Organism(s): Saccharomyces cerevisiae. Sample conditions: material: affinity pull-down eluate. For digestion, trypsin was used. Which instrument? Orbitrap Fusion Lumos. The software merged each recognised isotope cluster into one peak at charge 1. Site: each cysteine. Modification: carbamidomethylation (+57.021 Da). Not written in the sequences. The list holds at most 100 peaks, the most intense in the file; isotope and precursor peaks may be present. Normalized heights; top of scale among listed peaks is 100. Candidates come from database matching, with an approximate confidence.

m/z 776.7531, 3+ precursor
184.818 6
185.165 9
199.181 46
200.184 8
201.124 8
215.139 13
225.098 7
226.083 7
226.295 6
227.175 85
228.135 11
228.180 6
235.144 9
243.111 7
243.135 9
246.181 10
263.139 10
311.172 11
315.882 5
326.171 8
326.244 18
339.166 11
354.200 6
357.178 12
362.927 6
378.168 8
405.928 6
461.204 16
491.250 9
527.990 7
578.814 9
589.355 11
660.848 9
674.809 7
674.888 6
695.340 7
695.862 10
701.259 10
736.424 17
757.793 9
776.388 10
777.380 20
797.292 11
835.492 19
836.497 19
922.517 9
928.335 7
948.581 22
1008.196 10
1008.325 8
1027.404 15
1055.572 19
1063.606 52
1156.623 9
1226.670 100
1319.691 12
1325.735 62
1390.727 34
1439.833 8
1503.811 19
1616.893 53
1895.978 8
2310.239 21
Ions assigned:
- y14, 1616.89
- y12, 1390.73
- y9, 1055.57
- y13, 1503.81
- y11, 1319.69
- internal-NLE, 357.18
- y5, 589.36
- b3-NH3, 339.17
- y12 2+, 695.86
- y2, 246.18
- y10, 1156.62
- y10 2+, 578.81
- y16 2+, 922.52
- b2-H2O, 225.10
- b6-NH3, 695.34
- b2-NH3, 226.08
- b2, 243.11
Rank 1: QNLENILLAYTSHEIETLVK
ID confidence: firm
Lower-ranked matches: none found
Molecular formula: C104H170N26O34
Precursor error: +0.1 ppm
Bond coverage: 10 of 19
From protein: Exocyst complex component SEC3 (SEC3, P33332)
Position in protein: 1246-1265
Taxon: Saccharomyces cerevisiae
Neutral mass: 2327.237 Da
Order taken from the database: Q1-N2, L3-E4, N5-I6, S12-I15, E16-L18, V19-K20